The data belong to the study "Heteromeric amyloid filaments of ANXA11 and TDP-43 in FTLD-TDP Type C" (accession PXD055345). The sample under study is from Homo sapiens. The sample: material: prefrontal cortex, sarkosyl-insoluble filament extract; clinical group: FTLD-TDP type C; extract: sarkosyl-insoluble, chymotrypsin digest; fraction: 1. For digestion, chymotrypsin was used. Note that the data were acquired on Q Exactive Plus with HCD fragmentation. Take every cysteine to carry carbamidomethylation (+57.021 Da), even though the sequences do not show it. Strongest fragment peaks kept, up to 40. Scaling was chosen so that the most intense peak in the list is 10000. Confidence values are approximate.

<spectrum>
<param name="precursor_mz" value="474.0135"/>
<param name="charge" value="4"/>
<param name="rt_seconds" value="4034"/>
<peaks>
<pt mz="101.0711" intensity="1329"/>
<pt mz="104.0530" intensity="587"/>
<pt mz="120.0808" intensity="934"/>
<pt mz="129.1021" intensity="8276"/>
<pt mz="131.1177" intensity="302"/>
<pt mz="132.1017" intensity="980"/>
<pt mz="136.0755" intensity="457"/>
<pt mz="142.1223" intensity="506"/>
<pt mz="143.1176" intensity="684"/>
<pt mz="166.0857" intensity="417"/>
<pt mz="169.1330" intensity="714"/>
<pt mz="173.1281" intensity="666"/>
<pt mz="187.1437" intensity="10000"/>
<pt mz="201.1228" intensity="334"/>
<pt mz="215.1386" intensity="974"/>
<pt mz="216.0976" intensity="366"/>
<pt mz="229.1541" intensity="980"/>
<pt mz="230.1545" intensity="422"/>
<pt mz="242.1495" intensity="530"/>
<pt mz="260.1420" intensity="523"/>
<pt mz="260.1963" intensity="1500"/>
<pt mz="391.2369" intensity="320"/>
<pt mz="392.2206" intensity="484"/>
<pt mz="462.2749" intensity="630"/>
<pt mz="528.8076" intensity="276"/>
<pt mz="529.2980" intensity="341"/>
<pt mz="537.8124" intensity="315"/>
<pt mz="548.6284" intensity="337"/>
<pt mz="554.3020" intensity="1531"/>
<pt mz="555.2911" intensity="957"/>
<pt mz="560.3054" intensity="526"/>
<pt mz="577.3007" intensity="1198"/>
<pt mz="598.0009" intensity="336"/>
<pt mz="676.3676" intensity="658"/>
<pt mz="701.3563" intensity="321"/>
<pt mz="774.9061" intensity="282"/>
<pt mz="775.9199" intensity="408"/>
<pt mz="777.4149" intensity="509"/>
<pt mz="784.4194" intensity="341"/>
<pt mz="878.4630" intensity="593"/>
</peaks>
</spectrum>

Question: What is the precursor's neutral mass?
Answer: 1892.025 Da, from (m/z − 1.00728) × 4.

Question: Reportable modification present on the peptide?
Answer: The answer is no.

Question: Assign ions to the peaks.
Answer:
132.10  y1 +L
260.20  y2 +K
391.24  y3 +M
462.27  y4 +A
577.30  y5 +D
676.37  y6 +V
777.41  y7 +T
878.46  y8 +T
554.30  y10(2+) +TK
775.92  y14(2+)
560.31  y15(3+) +Q
598.00  y16(3+) +I
215.14  b2 +TI
187.14  a2
173.13  internal-SL-28
201.12  internal-SL
216.10  internal-QS
242.15  internal-IQ
260.14  internal-MK
101.07  immonium Q
104.05  immonium M

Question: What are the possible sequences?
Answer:
* TIQSLKDTKTTVDAMKL, 0.99

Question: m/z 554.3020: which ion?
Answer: At m/z 554.3020: y10(2+), corresponding to the last 10 residues (TKTTVDAMKL), charge 2+.

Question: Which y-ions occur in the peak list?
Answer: y1, y2, y3, y4, y5, y6, y7, y8, y10, y14, y15 and y16.